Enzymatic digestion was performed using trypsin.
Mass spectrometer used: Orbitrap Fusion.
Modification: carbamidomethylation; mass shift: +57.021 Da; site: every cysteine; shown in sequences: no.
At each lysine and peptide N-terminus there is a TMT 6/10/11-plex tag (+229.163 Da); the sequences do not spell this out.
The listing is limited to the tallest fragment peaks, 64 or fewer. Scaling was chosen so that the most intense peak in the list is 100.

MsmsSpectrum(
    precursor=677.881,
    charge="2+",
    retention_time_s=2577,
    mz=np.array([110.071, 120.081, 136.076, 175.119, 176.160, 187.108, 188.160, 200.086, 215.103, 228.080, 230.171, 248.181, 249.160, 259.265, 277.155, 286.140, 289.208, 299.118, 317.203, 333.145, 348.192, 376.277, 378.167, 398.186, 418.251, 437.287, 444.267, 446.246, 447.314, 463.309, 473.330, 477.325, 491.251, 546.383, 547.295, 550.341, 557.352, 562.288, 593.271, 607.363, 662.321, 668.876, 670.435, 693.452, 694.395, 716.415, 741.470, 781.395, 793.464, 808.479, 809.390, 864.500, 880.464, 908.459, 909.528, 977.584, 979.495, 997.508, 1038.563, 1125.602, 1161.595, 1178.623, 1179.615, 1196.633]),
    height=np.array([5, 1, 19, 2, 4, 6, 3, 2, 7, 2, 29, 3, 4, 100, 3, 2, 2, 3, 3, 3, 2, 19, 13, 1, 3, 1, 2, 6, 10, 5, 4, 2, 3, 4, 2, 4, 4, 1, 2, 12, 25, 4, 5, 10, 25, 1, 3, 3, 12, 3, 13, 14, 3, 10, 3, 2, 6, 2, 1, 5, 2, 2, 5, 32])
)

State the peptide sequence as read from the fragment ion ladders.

The 2+ precursor ion, m/z 677.881, has neutral mass 1353.747 Da.

y series read C-terminus first; origin at water plus a proton (19.018):
y1 376.277: +357.259 = K(+229.16)
y2 447.314: +71.037 = A
y3 546.383: +99.069 = V
y4 693.452: +147.069 = F
y5 808.479: +115.027 = D
y6 909.528: +101.049 = T
y7 1038.563: +129.035 = E
What remains between the final y ion and the whole peptide (MH+)? 316.19 = S with the terminal +229.16

b-ion ladder, read starting at the N-terminus, from a single proton (1.007):
b1 317.203: +316.196 = S with the terminal +229.16
b2 446.246: +129.043 = E
b3 547.295: +101.049 = T
b4 662.321: +115.026 = D
b5 809.390: +147.069 = F
b6 908.459: +99.069 = V
b7 979.495: +71.036 = A
From the final b ion to the whole peptide (MH+ minus water): 357.25 = K(+229.16)

So the match is SETDFVAK, and its mass works out to 1353.755 Da.

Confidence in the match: 99%
Peak labels: [(120.081, "Imm-F"), (230.171, "intact tag"), (289.208, "a1"), (317.203, "b1"), (376.277, "y1"), (418.251, "a2"), (446.246, "b2"), (447.314, "y2"), (546.383, "y3"), (547.295, "b3"), (662.321, "b4"), (668.876, "precursor-H2O^2+"), (693.452, "y4"), (781.395, "a5"), (808.479, "y5"), (809.390, "b5"), (880.464, "a6"), (908.459, "b6"), (909.528, "y6"), (979.495, "b7"), (1038.563, "y7")]